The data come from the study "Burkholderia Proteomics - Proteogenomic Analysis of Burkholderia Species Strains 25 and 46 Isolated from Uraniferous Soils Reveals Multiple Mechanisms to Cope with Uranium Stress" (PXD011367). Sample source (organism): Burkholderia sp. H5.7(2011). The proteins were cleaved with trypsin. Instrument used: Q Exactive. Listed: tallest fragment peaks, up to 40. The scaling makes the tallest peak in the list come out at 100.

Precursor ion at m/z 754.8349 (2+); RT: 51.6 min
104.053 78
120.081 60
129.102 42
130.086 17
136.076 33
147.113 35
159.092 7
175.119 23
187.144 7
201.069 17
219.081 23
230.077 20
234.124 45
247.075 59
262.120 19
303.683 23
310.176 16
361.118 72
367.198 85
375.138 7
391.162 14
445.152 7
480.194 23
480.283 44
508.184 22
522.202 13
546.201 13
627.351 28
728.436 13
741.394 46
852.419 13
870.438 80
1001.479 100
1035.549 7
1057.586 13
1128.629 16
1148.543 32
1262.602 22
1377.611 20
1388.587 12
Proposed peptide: MDNFMENFLGYK
ID confidence: 99%
PTMs: none
Chemical formula: C68H97N15O20S2
Precursor mass error: +5.1 ppm
Intensity explained: 86%
Backbone bonds with an ion: 11 of 11
Protein match: DUF1851 domain-containing protein (E3D37_24110, A0AAX2RLZ6)
Position in protein: 1-12
Peaks accounted for:
Imm-M 104.053
Imm-F 120.081
y(1)-H2O 129.102
y(1)-NH3 130.086
Imm-Y 136.076
y(1) 147.113
a(2) 219.081
int(DN) 230.077
int(NF-CO) 234.124
b(2) 247.075
int(NF) 262.120
y(2) 310.176
b(3) 361.118
y(3) 367.198
int(ENF) 391.162
a(4) 480.194
y(4) 480.283
b(4) 508.184
int(NFME) 522.202
y(5) 627.351
y(6) 741.394
y(7)-H2O 852.419
y(7) 870.438
y(8) 1001.479
y(9) 1148.543
y(10) 1262.602
y(11) 1377.611